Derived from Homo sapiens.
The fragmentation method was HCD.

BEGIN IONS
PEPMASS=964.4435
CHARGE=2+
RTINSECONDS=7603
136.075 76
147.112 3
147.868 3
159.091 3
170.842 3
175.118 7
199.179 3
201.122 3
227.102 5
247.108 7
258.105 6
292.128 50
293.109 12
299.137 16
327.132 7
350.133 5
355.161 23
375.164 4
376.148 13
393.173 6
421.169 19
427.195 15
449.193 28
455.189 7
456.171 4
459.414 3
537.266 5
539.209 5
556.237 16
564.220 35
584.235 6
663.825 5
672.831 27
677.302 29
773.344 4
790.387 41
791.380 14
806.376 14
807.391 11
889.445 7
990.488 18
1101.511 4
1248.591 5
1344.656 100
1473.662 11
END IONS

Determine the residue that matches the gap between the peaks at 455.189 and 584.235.
A gap of 129.046 fits glutamate (E), residue mass 129.043.

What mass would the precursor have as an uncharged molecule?
From (m/z − 1.00728) × 2 we get 1926.872 Da.

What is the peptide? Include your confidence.
GAYYEPEQTVLIDNC[Carbamidomethyl]R
Probability correct: 99%

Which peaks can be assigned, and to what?
136.075 [imm. Y]; 175.118 [y1]; 201.122 [internal TV]; 227.102 [internal EP]; 292.128 [b3]; 299.137 [internal YY-CO]; 327.132 [internal YY]; 355.161 [internal PEQ]; 427.195 [a4]; 449.193 [y3]; 455.189 [b4]; 556.237 [a5]; 564.220 [y4]; 584.235 [b5]; 663.825 [y11-H2O++]; 672.831 [y11++]; 677.302 [y5]; 790.387 [y6]; 1344.656 [y11]